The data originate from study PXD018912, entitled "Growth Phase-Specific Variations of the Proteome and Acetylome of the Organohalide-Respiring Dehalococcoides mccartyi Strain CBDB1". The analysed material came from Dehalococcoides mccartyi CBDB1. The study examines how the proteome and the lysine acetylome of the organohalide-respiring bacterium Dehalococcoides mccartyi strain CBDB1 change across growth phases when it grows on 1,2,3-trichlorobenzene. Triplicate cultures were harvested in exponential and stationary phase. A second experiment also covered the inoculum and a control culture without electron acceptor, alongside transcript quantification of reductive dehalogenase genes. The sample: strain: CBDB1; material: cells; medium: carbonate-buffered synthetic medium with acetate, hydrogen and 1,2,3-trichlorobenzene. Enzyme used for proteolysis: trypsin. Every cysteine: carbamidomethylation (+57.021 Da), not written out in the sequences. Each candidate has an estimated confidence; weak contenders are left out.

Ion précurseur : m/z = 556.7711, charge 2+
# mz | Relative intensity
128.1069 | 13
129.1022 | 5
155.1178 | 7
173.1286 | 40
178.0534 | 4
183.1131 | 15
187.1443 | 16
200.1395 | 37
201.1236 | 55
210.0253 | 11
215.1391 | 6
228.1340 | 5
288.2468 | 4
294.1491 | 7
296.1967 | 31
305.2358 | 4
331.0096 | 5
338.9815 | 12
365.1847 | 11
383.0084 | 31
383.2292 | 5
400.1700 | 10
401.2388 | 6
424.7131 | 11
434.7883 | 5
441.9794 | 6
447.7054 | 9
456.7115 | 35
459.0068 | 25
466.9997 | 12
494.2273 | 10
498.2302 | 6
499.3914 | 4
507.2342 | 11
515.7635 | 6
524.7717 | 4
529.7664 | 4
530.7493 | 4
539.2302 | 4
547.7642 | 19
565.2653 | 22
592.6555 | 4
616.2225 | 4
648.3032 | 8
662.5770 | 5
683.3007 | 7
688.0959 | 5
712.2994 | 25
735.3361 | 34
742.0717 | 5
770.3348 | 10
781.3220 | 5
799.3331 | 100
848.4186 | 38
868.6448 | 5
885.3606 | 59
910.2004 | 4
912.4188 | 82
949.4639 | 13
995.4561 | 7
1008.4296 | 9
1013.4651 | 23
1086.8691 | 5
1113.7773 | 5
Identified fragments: 129.10 = y1-18; 173.13 = a2; 183.11 = b2-18; 187.14 = int. TL-28; 201.12 = b2; 215.14 = int. TL; 294.15 = y2; 296.20 = b3-18; 365.18 = y3; 383.23 = b4-18; 400.17 = y7(2+); 401.24 = b4; 424.71 = y8-64(2+); 447.71 = y8-18(2+); 456.71 = y8(2+); 494.23 = y4; 498.23 = y9-18(2+); 507.23 = y9(2+); 524.77 = precursor-64(2+); 547.76 = precursor-18(2+); 565.27 = y5; 648.30 = y6-64; 712.30 = y6; 735.34 = y7-64; 781.32 = y7-18; 799.33 = y7; 848.42 = y8-64; 912.42 = y8; 949.46 = y9-64; 995.46 = y9-18; 1013.47 = y9
ID: VTLSM[+15.9949]AEAM[+15.9949]K, firm, 99%
Share of listed intensity explained: 67%; Bond coverage: 8 of 9; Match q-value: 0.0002; Source protein: Bifunctional purine biosynthesis protein PurH (purH, A0A916KNN0); Residues: 311-320; Precursor neutral mass: 1111.528 Da